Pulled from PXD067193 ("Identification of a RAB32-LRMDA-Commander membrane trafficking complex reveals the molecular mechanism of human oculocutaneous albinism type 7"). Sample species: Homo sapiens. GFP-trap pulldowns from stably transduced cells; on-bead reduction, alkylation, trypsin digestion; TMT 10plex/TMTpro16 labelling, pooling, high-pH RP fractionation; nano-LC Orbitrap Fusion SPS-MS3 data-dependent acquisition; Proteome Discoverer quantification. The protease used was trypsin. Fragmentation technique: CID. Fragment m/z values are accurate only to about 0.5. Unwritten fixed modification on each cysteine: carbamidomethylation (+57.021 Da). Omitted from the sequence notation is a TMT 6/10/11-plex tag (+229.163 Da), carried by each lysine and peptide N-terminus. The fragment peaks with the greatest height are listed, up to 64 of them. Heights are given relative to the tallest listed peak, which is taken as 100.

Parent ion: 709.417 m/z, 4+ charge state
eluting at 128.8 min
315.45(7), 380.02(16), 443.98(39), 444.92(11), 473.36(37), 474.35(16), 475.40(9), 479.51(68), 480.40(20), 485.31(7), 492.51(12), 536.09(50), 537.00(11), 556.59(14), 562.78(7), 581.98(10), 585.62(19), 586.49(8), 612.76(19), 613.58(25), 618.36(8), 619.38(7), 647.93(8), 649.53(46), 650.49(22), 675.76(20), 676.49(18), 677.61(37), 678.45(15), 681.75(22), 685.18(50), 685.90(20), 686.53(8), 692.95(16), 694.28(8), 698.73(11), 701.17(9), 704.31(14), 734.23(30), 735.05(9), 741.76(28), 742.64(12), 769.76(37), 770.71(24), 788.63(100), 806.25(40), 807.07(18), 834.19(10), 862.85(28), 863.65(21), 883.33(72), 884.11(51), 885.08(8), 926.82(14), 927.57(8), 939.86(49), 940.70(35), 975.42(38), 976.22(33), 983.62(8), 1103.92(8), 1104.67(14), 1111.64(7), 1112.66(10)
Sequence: LQLN(+0.98)GNLQLELAQVLAQERPK
Posterior probability: 75%
Other candidates: LQLNGN(+0.98)LQLELAQVLAQERPK (prob. 20%)
Source protein: Fatty acid synthase (FASN, P49327)
Species: Homo sapiens
Peak annotations (first sequence):
315.45(7) "unknown", 380.02(16) "y4++", 443.98(39) "y5++", 444.92(11) "unknown", 473.36(37) "y2", 474.35(16) "y2 iso1", 475.40(9) "unknown", 479.51(68) "y6++", 480.40(20) "unknown", 485.31(7) "unknown", 492.51(12) "unknown", 536.09(50) "y7++", 537.00(11) "unknown", 556.59(14) "unknown", 562.78(7) "unknown", 581.98(10) "unknown", 585.62(19) "y8++", 586.49(8) "unknown", 612.76(19) "unknown", 613.58(25) "unknown", 618.36(8) "y14+++", 619.38(7) "unknown", 647.93(8) "unknown", 649.53(46) "y9++", 650.49(22) "unknown", 675.76(20) "unknown", 676.49(18) "unknown", 677.61(37) "b10++", 678.45(15) "unknown", 681.75(22) "unknown", 685.18(50) "y10++", 685.90(20) "unknown", 686.53(8) "unknown", 692.95(16) "unknown", 694.28(8) "unknown", 698.73(11) "unknown", 701.17(9) "unknown", 704.31(14) "unknown", 734.23(30) "b11++", 735.05(9) "unknown", 741.76(28) "y11++", 742.64(12) "unknown", 769.76(37) "b12++", 770.71(24) "unknown", 788.63(100) "unknown", 806.25(40) "y12++", 807.07(18) "unknown", 834.19(10) "unknown", 862.85(28) "y13++", 863.65(21) "unknown", 883.33(72) "b14++", 884.11(51) "unknown", 885.08(8) "unknown", 926.82(14) "y14++", 927.57(8) "unknown", 939.86(49) "b15++", 940.70(35) "unknown", 975.42(38) "b16++", 976.22(33) "unknown", 983.62(8) "b7", 1103.92(8) "b18++", 1104.67(14) "unknown", 1111.64(7) "b8", 1112.66(10) "unknown"